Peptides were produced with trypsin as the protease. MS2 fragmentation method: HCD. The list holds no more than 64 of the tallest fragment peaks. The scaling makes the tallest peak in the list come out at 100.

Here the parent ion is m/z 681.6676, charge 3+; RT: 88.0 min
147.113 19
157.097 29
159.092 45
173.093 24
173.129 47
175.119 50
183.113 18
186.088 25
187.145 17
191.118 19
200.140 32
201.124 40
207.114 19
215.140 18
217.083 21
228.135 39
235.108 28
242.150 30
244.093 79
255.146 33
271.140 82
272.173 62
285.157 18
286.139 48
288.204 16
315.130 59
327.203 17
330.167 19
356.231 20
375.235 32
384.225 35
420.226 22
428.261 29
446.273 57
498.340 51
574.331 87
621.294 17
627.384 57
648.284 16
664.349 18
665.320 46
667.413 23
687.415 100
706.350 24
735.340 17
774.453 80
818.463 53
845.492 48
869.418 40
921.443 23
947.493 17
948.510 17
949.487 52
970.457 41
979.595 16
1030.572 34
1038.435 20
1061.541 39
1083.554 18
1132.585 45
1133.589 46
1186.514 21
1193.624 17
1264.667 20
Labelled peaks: 175.119 = y1 +R, 272.173 = y2 +P, 498.340 = y4 +II, 627.384 = y5 +E, 774.453 = y6 +F, 845.492 = y7 +A, 1030.572 = y9 +GQ, 1193.624 = y10 +Y, 1264.667 = y11 +A, 244.093 = b2 +DQ, 315.130 = b3 +A, 648.284 = b5 +FW, 255.146 = y2-NH3, 159.092 = imm(W)
Best match: DQAFWMAYGQAFEIIPR (prob. 99%)
Mods: none
Elemental formula: C96H135N23O25S
Matched intensity: 29%
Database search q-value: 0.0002
Measured neutral mass: 2041.981 Da
Order not fixed by the main ion series: D1-Q2, F4-W5, G9-Q10
Probable co-eluting peptide: KAPSLGLIQALGDILSESTK, 3+, precursor 681.06. Ions: 147.113 = y1, 200.140 = b2, 384.225 = b4, 664.349 = y6, 667.413 = b7, 949.487 = y9, 979.595 = b10